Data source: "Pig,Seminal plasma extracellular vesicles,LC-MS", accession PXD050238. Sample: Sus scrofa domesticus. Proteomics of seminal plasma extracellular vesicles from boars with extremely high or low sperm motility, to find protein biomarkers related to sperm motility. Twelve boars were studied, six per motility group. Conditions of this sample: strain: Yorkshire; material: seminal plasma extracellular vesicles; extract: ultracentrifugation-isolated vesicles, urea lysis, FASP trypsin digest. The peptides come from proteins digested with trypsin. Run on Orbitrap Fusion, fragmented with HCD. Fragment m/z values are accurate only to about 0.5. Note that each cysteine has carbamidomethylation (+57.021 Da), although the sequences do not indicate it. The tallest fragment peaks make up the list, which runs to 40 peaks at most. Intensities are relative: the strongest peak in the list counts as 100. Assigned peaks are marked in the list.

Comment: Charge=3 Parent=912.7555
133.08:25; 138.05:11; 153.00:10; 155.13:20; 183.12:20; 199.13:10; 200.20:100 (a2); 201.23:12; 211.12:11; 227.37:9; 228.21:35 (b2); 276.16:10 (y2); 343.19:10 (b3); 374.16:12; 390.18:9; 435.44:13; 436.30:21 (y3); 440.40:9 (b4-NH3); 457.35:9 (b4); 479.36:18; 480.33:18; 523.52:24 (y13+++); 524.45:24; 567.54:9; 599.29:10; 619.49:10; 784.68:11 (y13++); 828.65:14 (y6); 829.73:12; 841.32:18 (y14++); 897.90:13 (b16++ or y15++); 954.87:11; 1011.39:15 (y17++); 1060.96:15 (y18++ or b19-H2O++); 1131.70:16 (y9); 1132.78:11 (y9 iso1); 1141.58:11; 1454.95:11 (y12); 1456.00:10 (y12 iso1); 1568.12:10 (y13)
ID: NLDNCVNIILLADHGMDQTYCEK
Match confidence: very strong
Could also be: none
Mods: only the fixed ones; Elemental formula: C114H182N32O40S3; Matched intensity: 56%; Precursor neutral mass: 2735.245 Da; Residues whose order the peaks leave open: N1-L2, C5-V6, N7-I9, A12-H14, G15-D17, Q18-Y20, E22-K23